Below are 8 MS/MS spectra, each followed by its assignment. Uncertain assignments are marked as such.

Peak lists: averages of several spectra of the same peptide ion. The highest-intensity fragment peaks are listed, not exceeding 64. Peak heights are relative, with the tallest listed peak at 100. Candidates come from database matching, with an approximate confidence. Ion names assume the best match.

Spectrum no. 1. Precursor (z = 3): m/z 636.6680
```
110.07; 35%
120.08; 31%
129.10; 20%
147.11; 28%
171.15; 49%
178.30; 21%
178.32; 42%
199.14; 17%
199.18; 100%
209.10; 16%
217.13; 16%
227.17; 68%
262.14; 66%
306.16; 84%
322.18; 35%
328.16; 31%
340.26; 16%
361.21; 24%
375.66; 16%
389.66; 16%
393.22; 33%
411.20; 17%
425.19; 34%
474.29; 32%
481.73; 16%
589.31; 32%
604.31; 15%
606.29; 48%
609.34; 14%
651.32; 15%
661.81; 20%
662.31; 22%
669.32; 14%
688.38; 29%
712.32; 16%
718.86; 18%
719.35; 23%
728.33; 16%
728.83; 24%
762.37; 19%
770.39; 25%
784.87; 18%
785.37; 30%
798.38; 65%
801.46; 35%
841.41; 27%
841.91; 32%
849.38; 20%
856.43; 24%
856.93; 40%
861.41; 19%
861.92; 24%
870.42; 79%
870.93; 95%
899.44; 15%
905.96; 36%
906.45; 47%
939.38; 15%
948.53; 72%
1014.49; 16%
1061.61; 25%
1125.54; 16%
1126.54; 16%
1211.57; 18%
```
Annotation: 306.16 -> y2, 762.37 -> y6, 899.44 -> y7, 1211.57 -> y10, 606.29 -> y10++, 728.33 -> y12++, 784.87 -> y13++, 841.41 -> y14++, 227.17 -> b2, 340.26 -> b3, 661.81 -> y11-H2O++, 199.18 -> a2, 110.07 -> Imm-H, 662.31 -> y11-H2O++ isotope, 728.83 -> y12++ isotope, 785.37 -> y13++ isotope, 841.91 -> y14++ isotope
Candidate: LLLLDEPTNHLDLDMR (90%)
Modifications: none | Bond coverage: 7 of 15 | Residues the ladder does not order: D5-E6, P7-N9, L11-D14, M15-R16

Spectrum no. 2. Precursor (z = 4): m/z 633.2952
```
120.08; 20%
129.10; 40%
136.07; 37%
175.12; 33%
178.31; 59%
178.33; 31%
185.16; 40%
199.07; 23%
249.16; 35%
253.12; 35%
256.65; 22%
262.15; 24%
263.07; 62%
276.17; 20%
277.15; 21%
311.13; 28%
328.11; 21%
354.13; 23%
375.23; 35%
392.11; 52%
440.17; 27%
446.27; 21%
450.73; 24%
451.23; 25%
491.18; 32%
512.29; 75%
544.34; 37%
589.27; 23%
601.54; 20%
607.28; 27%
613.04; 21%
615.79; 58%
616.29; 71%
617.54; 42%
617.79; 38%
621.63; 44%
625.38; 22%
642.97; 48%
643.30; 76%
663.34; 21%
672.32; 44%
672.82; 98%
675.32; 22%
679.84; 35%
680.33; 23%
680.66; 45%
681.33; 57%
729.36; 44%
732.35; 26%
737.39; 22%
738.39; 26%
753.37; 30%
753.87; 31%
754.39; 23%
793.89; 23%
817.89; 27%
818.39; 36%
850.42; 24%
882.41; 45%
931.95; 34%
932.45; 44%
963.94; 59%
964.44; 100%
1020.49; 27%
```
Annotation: 175.12 -> y1, 262.15 -> y2, 375.23 -> y3, 512.29 -> y4, 256.65 -> y4++, 625.38 -> y5, 451.23 -> y7++, 615.79 -> y11++, 679.84 -> y12++, 753.37 -> y13++, 817.89 -> y14++, 882.41 -> y15++, 963.94 -> y16++, 642.97 -> y16+++, 1020.49 -> y17++, 680.66 -> y17+++, 263.07 -> b2, 392.11 -> b3, 491.18 -> b4, 737.39 -> y6-NH3, 607.28 -> y11-NH3++, 850.42 -> y15-CH4SO++, 931.95 -> y16-CH4SO++, 199.07 -> b2-CH4SO, 328.11 -> b3-CH4SO, 120.08 -> Imm-F, 136.07 -> Imm-Y, 616.29 -> y11++ isotope, 643.30 -> y16+++ isotope, 680.33 -> y12++ isotope, 753.87 -> y13++ isotope, 818.39 -> y14++ isotope, 932.45 -> y16-CH4SO++ isotope, 964.44 -> y16++ isotope
Candidate: M(+15.99)DEVIYEEFKGTGNM(+15.99)ELHLSR (99%)
Modifications: oxidation on M1 and oxidation on M15 | Bond coverage: 15 of 20 | Residues the ladder does not order: M1-D2, G11-N14, M15-E16

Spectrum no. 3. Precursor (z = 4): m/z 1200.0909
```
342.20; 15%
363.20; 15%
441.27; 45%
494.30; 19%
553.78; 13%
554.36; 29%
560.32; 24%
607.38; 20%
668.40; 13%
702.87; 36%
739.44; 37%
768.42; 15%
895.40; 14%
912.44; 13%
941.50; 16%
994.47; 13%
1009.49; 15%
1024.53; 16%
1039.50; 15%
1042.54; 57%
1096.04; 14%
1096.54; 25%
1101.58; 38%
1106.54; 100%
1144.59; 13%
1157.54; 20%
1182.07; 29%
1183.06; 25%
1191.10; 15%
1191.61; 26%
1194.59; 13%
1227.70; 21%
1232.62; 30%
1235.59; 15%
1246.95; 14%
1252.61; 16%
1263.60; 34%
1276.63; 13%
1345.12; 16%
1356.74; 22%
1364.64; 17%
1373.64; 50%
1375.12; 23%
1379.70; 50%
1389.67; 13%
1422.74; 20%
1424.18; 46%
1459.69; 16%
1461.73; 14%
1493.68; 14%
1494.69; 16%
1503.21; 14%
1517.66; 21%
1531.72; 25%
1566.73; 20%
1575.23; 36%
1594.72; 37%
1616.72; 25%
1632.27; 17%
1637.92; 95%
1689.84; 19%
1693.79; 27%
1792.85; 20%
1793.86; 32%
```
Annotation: 912.44 -> y7, 1009.49 -> y8, 1106.54 -> y9, 553.78 -> y9++, 1235.59 -> y10, 1364.64 -> y11, 1493.68 -> y12, 1594.72 -> y13, 1693.79 -> y14, 1792.85 -> y15, 1039.50 -> y18++, 1096.04 -> y19++, 1182.07 -> y21++, 1263.60 -> y22++, 1345.12 -> y23++, 1373.64 -> y24++, 1424.18 -> y25++, 1459.69 -> y26++, 1503.21 -> y27++, 1531.72 -> y28++, 1575.23 -> y29++, 1252.61 -> y35+++, 441.27 -> b4, 554.36 -> b5, 668.40 -> b6, 739.44 -> b7, 941.50 -> b9, 1042.54 -> b10, 1422.74 -> b14, 895.40 -> y7-NH3, 1494.69 -> y27-NH3++, 1566.73 -> y29-NH3++, 1024.53 -> b10-H2O, 342.20 -> internal DLI, 494.30 -> internal PPSVL, 607.38 -> internal PPSVLI, 1096.54 -> y19++ isotope, 1793.86 -> y15 isotope
Candidate: LVDLINASDTPPSVLISGSATGYYGDLGEVVVTEEEPPHNEFTHK (99%)
Modifications: none | Bond coverage: 27 of 44 | Residues the ladder does not order: L1-L4, S8-D9, P11-V14, G25-D26, G28-V30, H39-K45

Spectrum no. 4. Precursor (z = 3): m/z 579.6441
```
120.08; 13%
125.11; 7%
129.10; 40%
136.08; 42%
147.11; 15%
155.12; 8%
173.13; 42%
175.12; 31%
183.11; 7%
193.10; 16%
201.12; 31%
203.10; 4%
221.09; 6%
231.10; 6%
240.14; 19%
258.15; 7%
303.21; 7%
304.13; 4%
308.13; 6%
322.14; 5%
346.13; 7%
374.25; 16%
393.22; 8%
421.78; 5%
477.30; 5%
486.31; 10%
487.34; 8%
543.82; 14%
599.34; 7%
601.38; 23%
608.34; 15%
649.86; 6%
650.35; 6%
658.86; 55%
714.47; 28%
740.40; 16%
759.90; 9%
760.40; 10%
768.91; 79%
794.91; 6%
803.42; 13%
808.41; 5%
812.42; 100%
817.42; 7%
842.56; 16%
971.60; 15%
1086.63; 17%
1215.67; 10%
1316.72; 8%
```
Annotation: 175.12 -> y1, 303.21 -> y2, 374.25 -> y3, 487.34 -> y4, 601.38 -> y5, 714.47 -> y6, 842.56 -> y7, 421.78 -> y7++, 971.60 -> y8, 486.31 -> y8++, 1086.63 -> y9, 543.82 -> y9++, 1215.67 -> y10, 608.34 -> y10++, 1316.72 -> y11, 658.86 -> y11++, 740.40 -> y12++, 768.91 -> y13++, 812.42 -> y14++, 201.12 -> b2, 258.15 -> b3, 477.30 -> y8-H2O++, 599.34 -> y10-H2O++, 649.86 -> y11-H2O++, 650.35 -> y11-NH3++, 759.90 -> y13-H2O++, 760.40 -> y13-NH3++, 803.42 -> y14-H2O++, 183.11 -> b2-H2O, 240.14 -> b3-H2O, 173.13 -> a2, 193.10 -> internal GY-CO, 203.10 -> internal TE-CO, 221.09 -> internal GY, 231.10 -> internal TE, 304.13 -> internal GYT-H2O, 308.13 -> internal SGY, 322.14 -> internal GYT, 346.13 -> internal TED, 136.08 -> Imm-Y
Candidate: LSGYTEDEKLNIAKR (99%)
Modifications: none | Bond coverage: 14 of 14 | Residues the ladder does not order: none

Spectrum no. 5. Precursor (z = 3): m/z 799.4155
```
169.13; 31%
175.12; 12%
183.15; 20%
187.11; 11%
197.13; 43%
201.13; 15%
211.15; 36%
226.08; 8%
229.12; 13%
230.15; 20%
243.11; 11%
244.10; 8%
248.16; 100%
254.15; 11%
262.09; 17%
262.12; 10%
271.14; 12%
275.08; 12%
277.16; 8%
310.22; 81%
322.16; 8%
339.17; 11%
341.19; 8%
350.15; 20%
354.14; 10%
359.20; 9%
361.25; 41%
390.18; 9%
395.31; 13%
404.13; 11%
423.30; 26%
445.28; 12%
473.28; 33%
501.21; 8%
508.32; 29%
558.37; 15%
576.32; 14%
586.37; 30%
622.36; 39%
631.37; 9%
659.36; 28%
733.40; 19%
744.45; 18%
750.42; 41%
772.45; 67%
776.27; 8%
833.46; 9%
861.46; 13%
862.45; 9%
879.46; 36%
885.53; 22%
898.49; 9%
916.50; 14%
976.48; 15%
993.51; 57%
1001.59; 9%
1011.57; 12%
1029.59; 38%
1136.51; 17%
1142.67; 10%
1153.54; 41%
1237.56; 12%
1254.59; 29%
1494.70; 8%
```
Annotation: 248.16 -> y2, 361.25 -> y3, 508.32 -> y4, 622.36 -> y5, 750.42 -> y6, 879.46 -> y7, 993.51 -> y8, 1153.54 -> y9, 1254.59 -> y10, 211.15 -> b2, 310.22 -> b3, 423.30 -> b4, 586.37 -> b5, 772.45 -> b6, 885.53 -> b7, 1029.59 -> b9, 1142.67 -> b10, 230.15 -> y2-H2O, 733.40 -> y6-NH3, 861.46 -> y7-H2O, 976.48 -> y8-NH3, 1136.51 -> y9-NH3, 1237.56 -> y10-NH3, 1494.70 -> y13-NH3, 1011.57 -> b9-H2O, 183.15 -> a2, 395.31 -> a4, 558.37 -> a5, 744.45 -> a6, 1001.59 -> a9, 169.13 -> internal PV-CO, 197.13 -> internal PV, 201.13 -> internal LS, 226.08 -> internal NE-H2O, 243.11 -> internal QN, 244.10 -> internal NE, 262.09 -> internal TC(+57.02), 262.12 -> internal NF, 275.08 -> internal C(+57.02)N, 277.16 -> internal LY, 322.16 -> internal YW-CO, 350.15 -> internal YW, 359.20 -> internal SGLT, 390.18 -> internal QNF, 404.13 -> internal C(+57.02)NE, 473.28 -> internal PVLY, 576.32 -> internal LYWL, 659.36 -> internal PVLYW, 862.45 -> y7-H2O isotope
Candidate: LPVLYWLSGLTC(+57.02)NEQNFITK (99%)
Modifications: carbamidomethylation on C12 | Bond coverage: 16 of 19 | Residues the ladder does not order: L1-P2, S8-G9, T19-K20

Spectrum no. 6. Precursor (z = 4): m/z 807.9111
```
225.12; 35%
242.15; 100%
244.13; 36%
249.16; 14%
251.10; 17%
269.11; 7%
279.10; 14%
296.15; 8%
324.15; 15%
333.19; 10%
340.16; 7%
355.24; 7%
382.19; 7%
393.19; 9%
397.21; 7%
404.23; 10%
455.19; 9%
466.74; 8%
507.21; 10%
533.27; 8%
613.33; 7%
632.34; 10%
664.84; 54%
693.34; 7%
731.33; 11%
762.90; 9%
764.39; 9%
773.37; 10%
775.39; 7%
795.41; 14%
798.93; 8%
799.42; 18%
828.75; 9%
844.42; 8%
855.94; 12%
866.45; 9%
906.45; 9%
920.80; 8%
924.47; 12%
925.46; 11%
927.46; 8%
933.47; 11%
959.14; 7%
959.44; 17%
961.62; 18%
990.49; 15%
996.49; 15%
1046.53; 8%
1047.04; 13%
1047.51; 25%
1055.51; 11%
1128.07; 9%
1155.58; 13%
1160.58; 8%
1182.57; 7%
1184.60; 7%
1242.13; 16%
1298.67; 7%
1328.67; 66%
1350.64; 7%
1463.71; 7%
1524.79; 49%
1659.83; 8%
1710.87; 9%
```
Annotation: 333.19 -> y2, 404.23 -> y3, 533.27 -> y4, 632.34 -> y5, 795.41 -> y6, 466.74 -> y7++, 1160.58 -> y9, 1328.67 -> y11, 664.84 -> y11++, 1524.79 -> y13, 762.90 -> y13++, 1710.87 -> y14, 855.94 -> y14++, 924.47 -> y15++, 1046.53 -> y17++, 1128.07 -> y18++, 1184.60 -> y19++, 1242.13 -> y20++, 1298.67 -> y21++, 242.15 -> b2, 355.24 -> b3, 866.45 -> b21+++, 225.12 -> b2-NH3, 844.42 -> b7-NH3, 251.10 -> internal DY-CO, 269.11 -> internal MH, 279.10 -> internal DY, 296.15 -> internal HW-CO, 324.15 -> internal HW, 382.19 -> internal LMH, 397.21 -> internal PAID, 455.19 -> internal MHW, 507.21 -> internal DYID, 1047.04 -> y17++ isotope
Candidate: LQLDYIDLYLMHWPVPAIDHYVEAWK (99%)
Modifications: none | Bond coverage: 18 of 25 | Residues the ladder does not order: L1-Q2, D4-Y5, L10-M11, P14-V15, P16-A17, I18-D19, W25-K26

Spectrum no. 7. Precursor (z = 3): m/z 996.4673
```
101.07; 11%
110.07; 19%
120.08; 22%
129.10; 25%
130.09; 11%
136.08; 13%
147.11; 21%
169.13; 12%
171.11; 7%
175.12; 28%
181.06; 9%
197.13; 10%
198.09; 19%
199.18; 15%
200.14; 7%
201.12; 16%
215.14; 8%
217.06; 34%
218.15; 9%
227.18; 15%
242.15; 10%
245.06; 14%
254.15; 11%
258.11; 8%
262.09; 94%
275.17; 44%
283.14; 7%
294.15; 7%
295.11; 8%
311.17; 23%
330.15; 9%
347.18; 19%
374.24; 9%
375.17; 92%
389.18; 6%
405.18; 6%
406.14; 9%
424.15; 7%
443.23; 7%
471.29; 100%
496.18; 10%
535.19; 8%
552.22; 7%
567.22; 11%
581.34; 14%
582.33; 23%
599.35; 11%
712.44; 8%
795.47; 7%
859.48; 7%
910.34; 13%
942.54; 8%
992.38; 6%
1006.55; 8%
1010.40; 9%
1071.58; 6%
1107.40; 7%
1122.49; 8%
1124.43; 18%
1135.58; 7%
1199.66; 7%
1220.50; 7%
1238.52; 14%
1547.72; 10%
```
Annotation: 147.11 -> y1, 218.15 -> y2, 275.17 -> y3, 374.24 -> y4, 471.29 -> y5, 599.35 -> y6, 712.44 -> y7, 859.48 -> y8, 1006.55 -> y9, 1135.58 -> y10, 262.09 -> b2, 375.17 -> b3, 129.10 -> y1-H2O, 130.09 -> y1-NH3, 200.14 -> y2-H2O, 201.12 -> y2-NH3, 582.33 -> y6-NH3, 795.47 -> y8-CH4SO, 942.54 -> y9-CH4SO, 1071.58 -> y10-CH4SO, 1199.66 -> y11-CH4SO, 198.09 -> b2-CH4SO, 245.06 -> b2-NH3, 311.17 -> b3-CH4SO, 347.18 -> a3, 169.13 -> internal PV-CO, 197.13 -> internal PV, 199.18 -> internal II-CO, 227.18 -> internal II, 242.15 -> internal IQ, 254.15 -> internal PVG, 258.11 -> internal QE, 295.11 -> internal FM(+15.99), 389.18 -> internal M(+15.99)IQ, 405.18 -> internal QEF, 406.14 -> internal EFM(+15.99)-H2O, 424.15 -> internal EFM(+15.99), 552.22 -> internal QEFM(+15.99), 101.07 -> Imm-Q, 110.07 -> Imm-H, 120.08 -> Imm-F
Candidate: M(+15.99)NIIN(+0.98)GGEHADNNVDIQEFM(+15.99)IQPVGAK (60%); M(+15.99)NIINGGEHADNN(+0.98)VDIQEFM(+15.99)IQPVGAK (15%); M(+15.99)NIINGGEHADN(+0.98)NVDIQEFM(+15.99)IQPVGAK (15%)
The peaks do not settle the modification site.

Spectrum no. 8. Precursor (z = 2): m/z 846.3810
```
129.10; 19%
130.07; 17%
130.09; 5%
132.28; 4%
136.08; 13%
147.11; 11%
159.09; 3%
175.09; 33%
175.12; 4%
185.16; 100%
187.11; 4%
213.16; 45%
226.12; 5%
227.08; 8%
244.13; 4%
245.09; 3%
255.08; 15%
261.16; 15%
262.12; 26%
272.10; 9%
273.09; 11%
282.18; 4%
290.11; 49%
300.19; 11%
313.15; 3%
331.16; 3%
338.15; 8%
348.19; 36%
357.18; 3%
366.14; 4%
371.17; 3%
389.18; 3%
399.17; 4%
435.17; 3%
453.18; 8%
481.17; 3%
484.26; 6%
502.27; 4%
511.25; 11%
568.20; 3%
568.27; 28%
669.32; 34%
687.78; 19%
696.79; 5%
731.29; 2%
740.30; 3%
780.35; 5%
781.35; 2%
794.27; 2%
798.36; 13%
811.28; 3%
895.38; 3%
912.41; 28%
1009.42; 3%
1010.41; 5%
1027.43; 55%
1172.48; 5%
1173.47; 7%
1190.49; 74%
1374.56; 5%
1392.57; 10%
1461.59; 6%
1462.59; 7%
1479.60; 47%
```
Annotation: 147.11 -> y1, 261.16 -> y2, 348.19 -> y3, 511.25 -> y4, 568.27 -> y5, 669.32 -> y6, 798.36 -> y7, 912.41 -> y8, 1027.43 -> y9, 1190.49 -> y10, 1392.57 -> y11, 696.79 -> y11++, 1479.60 -> y12, 740.30 -> y12++, 213.16 -> b2, 300.19 -> b3, 502.27 -> b4, 780.35 -> b6, 129.10 -> y1-H2O, 130.09 -> y1-NH3, 244.13 -> y2-NH3, 331.16 -> y3-NH3, 895.38 -> y8-NH3, 1009.42 -> y9-H2O, 1010.41 -> y9-NH3, 1172.48 -> y10-H2O, 1173.47 -> y10-NH3, 1374.56 -> y11-H2O, 687.78 -> y11-H2O++, 1461.59 -> y12-H2O, 1462.59 -> y12-NH3, 731.29 -> y12-H2O++, 282.18 -> b3-H2O, 484.26 -> b4-H2O, 185.16 -> a2, 187.11 -> internal VS, 262.12 -> internal SW(+15.99)-CO, 272.10 -> internal SW(+15.99)-H2O, 290.11 -> internal SW(+15.99), 338.15 -> internal W(+15.99)Y-CO, 366.14 -> internal W(+15.99)Y, 371.17 -> internal VSW(+15.99)-H2O, 389.18 -> internal VSW(+15.99), 435.17 -> internal SW(+15.99)Y-H2O, 453.18 -> internal SW(+15.99)Y, 481.17 -> internal W(+15.99)YD, 568.20 -> internal SW(+15.99)YD, 136.08 -> Imm-Y, 159.09 -> Imm-W, 781.35 -> b6 isotope
Candidate: LVSW(+15.99)YDNETGYSNK (99%)
Modifications: oxidation on W4 | Bond coverage: 12 of 13 | Residues the ladder does not order: L1-V2

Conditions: Sampled organism(s): Escherichia coli. Fragmented by HCD.